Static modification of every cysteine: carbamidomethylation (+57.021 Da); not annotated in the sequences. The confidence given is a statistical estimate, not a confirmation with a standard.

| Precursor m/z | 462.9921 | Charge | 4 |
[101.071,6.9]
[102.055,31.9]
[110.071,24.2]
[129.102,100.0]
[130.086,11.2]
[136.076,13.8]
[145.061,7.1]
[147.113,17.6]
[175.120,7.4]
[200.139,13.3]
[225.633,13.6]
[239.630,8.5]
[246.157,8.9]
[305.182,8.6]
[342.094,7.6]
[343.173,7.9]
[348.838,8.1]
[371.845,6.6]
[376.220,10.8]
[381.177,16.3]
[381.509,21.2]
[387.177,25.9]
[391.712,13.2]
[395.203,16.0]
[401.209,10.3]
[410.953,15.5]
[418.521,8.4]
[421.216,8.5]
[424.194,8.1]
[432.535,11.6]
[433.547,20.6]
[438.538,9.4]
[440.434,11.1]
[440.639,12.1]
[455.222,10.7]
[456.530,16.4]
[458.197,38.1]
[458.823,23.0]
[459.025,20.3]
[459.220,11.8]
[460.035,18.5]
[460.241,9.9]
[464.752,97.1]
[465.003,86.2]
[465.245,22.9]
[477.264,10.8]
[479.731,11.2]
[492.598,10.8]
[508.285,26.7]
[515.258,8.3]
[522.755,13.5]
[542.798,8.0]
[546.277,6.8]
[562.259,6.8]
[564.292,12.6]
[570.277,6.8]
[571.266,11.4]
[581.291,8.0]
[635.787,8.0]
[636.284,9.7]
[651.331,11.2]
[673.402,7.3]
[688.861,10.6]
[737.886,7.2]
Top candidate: AKTFDEKHQLSSTASAK - 0.90
Modifications: none
Matched intensity: 25%
Observed mass: 1847.939 Da
Order not fixed by the main ion series: A1-K2, T3-L10, S15-A16
Peaks accounted for:
- Q immonium, 101.071
- E immonium, 102.055
- H immonium, 110.071
- y1-H2O, 129.102
- y1-NH3, 130.086
- y1, 147.113
- b2, 200.139
- y3, 305.182
- y4, 376.220
- y5-NH3, 460.241
- y5, 477.264
- y6, 564.292
- y7, 651.331

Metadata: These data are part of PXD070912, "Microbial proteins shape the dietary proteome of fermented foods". Sample details: material: tempeh; extract: SDS lysate, S-Trap tryptic peptides. The digest was prepared with trypsin. MS2 spectra: HCD, acquired on Orbitrap Exploris 480.